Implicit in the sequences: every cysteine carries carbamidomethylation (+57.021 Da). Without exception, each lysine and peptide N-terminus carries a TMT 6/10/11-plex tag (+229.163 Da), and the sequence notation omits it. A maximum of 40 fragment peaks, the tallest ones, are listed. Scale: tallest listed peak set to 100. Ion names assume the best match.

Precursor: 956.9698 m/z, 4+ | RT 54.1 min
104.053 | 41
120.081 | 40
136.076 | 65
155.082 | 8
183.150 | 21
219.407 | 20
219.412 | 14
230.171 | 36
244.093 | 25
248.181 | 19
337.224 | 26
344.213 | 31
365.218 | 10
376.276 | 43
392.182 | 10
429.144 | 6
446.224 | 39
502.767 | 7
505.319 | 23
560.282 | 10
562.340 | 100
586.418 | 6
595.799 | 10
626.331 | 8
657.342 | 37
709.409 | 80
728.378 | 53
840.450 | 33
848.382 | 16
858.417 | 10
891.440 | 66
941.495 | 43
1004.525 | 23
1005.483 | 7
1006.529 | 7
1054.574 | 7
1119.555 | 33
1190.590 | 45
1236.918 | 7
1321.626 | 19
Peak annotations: [(104.053, "imm M"), (120.081, "imm F"), (136.076, "imm Y"), (155.082, "int PG"), (230.171, "cleaved tag"), (244.093, "int NE"), (344.213, "b_1"), (365.218, "int PGPI"), (376.276, "y_1"), (392.182, "int YLD"), (505.319, "y_2"), (562.340, "y_3"), (626.331, "int PGPINF"), (657.342, "b_4"), (709.409, "y_4"), (728.378, "b_5"), (840.450, "y_5"), (891.440, "b_6"), (941.495, "y_6"), (1004.525, "b_7"), (1054.574, "y_7"), (1119.555, "b_8"), (1190.590, "b_9"), (1321.626, "b_10")]
Peptide matches:
#1 NPTDAYLDAMMNEAPGPINFTMFLTMFGEK | 99%
Theoretical neutral mass: 3823.8375 Da; Precursor error: +3.3 ppm; Share of listed intensity explained: 80%; Backbone bonds with an ion: 15 of 29; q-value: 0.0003; From protein: Myosin regulatory light chain 12B (MYL12B, O14950); Protein positions: 64-93; Observed mass: 3823.850 Da; Residues whose order the peaks leave open: P2-D4, M11-F23

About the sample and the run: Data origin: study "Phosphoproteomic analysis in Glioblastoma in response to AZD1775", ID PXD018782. Source species: Homo sapiens. Urea lysis, DTT/iodoacetamide, trypsin digestion, C18 desalting, TMT6/TMT10 (or TMT5) labelling; phosphotyrosine immunoprecipitation plus Fe-NTA spin column enrichment (supernatant kept); nanoLC on Agilent 1200 with Q Exactive/HF data-dependent acquisition. Protease used: trypsin. Acquired with HCD fragmentation.